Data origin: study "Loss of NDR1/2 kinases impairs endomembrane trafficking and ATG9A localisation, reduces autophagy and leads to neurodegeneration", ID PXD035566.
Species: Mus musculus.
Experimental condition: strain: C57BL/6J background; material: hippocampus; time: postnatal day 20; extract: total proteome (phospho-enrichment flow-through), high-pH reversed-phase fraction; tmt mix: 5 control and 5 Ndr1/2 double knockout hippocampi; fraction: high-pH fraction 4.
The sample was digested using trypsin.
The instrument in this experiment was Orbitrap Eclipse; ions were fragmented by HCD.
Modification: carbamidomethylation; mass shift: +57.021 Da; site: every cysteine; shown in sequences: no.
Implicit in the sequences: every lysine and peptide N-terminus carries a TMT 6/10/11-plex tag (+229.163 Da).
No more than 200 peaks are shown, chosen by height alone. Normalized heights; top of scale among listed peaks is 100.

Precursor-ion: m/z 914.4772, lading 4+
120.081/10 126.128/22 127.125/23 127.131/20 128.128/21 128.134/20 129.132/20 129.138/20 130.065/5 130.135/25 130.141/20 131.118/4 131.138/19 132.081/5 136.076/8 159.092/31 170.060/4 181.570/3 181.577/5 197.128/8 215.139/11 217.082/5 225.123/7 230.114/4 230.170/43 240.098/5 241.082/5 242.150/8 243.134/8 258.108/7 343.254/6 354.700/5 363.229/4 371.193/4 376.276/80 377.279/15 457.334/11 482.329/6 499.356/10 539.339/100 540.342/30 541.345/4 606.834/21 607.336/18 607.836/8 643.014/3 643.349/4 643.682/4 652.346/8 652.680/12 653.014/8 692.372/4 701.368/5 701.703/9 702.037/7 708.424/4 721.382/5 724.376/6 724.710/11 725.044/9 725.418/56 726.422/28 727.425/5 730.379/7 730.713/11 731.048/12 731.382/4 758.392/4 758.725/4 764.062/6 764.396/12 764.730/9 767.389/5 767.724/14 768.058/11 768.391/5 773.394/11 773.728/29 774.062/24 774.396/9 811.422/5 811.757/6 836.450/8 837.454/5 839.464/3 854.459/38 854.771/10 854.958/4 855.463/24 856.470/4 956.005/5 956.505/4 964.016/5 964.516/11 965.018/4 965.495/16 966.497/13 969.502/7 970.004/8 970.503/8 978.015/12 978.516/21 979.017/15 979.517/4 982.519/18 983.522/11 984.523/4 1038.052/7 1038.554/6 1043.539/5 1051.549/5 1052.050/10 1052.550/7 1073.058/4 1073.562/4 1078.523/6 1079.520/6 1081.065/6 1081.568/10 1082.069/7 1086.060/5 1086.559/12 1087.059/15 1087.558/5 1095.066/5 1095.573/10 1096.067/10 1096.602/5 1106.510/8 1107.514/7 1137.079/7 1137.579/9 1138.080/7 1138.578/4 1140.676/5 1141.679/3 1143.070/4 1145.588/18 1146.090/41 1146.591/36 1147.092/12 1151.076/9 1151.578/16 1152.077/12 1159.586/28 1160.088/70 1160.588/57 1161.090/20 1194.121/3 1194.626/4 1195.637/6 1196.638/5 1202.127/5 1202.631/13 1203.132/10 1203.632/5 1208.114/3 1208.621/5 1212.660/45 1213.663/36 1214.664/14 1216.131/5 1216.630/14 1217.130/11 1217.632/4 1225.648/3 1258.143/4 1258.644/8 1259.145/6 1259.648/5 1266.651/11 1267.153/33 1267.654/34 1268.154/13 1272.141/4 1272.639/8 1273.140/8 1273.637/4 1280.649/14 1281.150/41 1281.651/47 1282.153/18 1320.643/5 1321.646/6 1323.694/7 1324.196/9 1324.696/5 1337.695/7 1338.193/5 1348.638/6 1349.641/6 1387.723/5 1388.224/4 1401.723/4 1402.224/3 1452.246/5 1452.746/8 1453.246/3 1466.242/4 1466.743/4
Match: LRPEMLQDLRENTEFSELELQEWYK (prob. 0.99)
Modified residues: only the fixed ones
Chemical formula: C158[13C]8H258N38[15N]2O50S
Mass error: -0.2 ppm
Explained intensity: 69%
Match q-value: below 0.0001
Protein match: Neuron-specific calcium-binding protein hippocalcin (Hpca, P84075)
Neutral mass: 3653.880 Da
Order taken from the database: P3-E4, M5-D8, L9-E14
Peak annotations: y2 (539.339); y1 (376.276); b17 2+ M+1 (1160.088); b17 2+ M+2 (1160.588); y3 (725.418); b19 2+ M+2 (1281.651); b8 (1212.660); tag ion (230.170); b19 2+ M+1 (1281.150); y4 (854.459); b8 M+1 (1213.663); immonium W (159.092); y2 M+1 (540.342); b17 2+ (1159.586); y3 M+1 (726.422); reporter (130.135); y4 M+1 (855.463); reporter (127.125); reporter (126.128); b14 2+ M+1 (978.516); reporter (128.128); b8 2+ (606.834); reporter (129.138); reporter (127.131); reporter (128.134); b17 2+ M+3 (1161.090); reporter (130.141); reporter (129.132); reporter (131.138); b19 2+ M+3 (1282.153); y5 (982.519); b8 2+ M+1 (607.336); b17-NH3 2+ M+1 (1151.578); y5-NH3 (965.495); y1 M+1 (377.279); b14 2+ M+2 (979.017); b16-NH3 2+ M+1 (1087.059); b19 2+ (1280.649); b8 M+2 (1214.664); b18 2+ M+1 (1216.630); y5-NH3 M+1 (966.497); b17-NH3 2+ M+2 (1152.077); b16 3+ M+2 (731.048); b16-NH3 2+ (1086.559); b14 2+ (978.015); b14 3+ M+1 (652.680); int. EL-CO (215.139); y5-H2O (964.516); b16 3+ M+1 (730.713); b18 2+ M+2 (1217.130); y5 M+1 (983.522); b17 3+ (773.394); b16 2+ M+2 (1096.067); b2 (499.356); immonium F (120.081); b15 2+ M+1 (1052.050); b16 2+ M+1 (1095.573); b15 3+ M+1 (701.703); b17-NH3 2+ (1151.076); int. LQ (242.150); b14 3+ (652.346); b19-NH3 2+ M+1 (1272.639); b19-NH3 2+ M+2 (1273.140); immonium Y (136.076); int. EL (243.134); b14-NH3 2+ M+1 (970.004); y4-H2O (836.450); b14-NH3 2+ M+2 (970.503); b14 3+ M+2 (653.014); b8 2+ M+2 (607.836); b14-NH3 2+ (969.502); int. QE (258.108); b16 3+ (730.379); b15 3+ M+2 (702.037); int. EL-H2O (225.123); b15 2+ M+2 (1052.550); y15-H2O 2+ (1078.523); b1 (343.254); b8-NH3 (1195.637); b2-NH3 (482.329); b16-NH3 2+ M+2 (1087.558); b16-H2O 2+ (1086.060); int. SE (217.082); y4-H2O M+1 (837.454); y3 M+2 (727.425); int. QE-H2O (240.098); b16 2+ (1095.066); b8-NH3 M+1 (1196.638); b18 2+ (1216.131); b15 3+ (701.368); y3-NH3 2+ (354.700); b15 2+ (1051.549); b19-NH3 2+ (1272.141); y4 M+2 (856.470); int. ELQ (371.193); y2 M+2 (541.345); b4 2+ (363.229); b16 3+ M+3 (731.382); b18 2+ M+3 (1217.632); int. QE-CO (230.114); b4-NH3 (708.424); b14 2+ M+3 (979.517); y5 M+2 (984.523); b19-NH3 2+ M+3 (1273.637); b5-NH3 (839.464)